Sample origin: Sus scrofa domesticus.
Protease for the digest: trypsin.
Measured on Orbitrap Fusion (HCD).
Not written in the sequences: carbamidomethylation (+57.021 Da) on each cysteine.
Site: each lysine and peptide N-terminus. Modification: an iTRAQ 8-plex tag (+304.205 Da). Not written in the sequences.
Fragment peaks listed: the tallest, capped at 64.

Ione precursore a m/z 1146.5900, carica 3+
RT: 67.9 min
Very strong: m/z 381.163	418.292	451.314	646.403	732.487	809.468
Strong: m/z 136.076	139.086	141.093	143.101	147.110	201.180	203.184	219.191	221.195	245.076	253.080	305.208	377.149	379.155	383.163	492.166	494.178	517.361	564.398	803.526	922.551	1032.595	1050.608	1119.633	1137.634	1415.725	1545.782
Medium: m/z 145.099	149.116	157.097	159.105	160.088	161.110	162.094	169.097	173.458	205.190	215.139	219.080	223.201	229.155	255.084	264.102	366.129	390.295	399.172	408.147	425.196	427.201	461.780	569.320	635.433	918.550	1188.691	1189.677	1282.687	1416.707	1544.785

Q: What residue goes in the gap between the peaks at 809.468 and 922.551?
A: A gap of 113.083 fits leucine or isoleucine (L/I), residue mass 113.084.

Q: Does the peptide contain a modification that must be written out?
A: Yes. Modification(s): oxidation on M14.

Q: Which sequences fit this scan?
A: IVEYLQSYDEITAM[+15.9949]TGDGVNDAPALK
Chance of being right: 0.99

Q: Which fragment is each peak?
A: y4 (732.487); b1 (418.292); y1 (451.314); b3 (646.403); b4 (809.468); b5 (922.551); b6 (1050.608); b2 (517.361); y5 (803.526); y7 (1032.595); y2 (564.398); immonium Y (136.076); b7 (1137.634); internal DE (245.076); internal AM[+15.9949]TG (377.149); b10 iso1 (1545.782); b9 (1415.725); b7-H2O (1119.633); a1 (390.295); y6 (918.550); b10 (1544.785); y9 (1188.691); internal SYD (366.129); internal AM[+15.9949] (219.080); b8-H2O (1282.687); internal IT (215.139); internal GV (157.097); internal AP (169.097); y3 (635.433)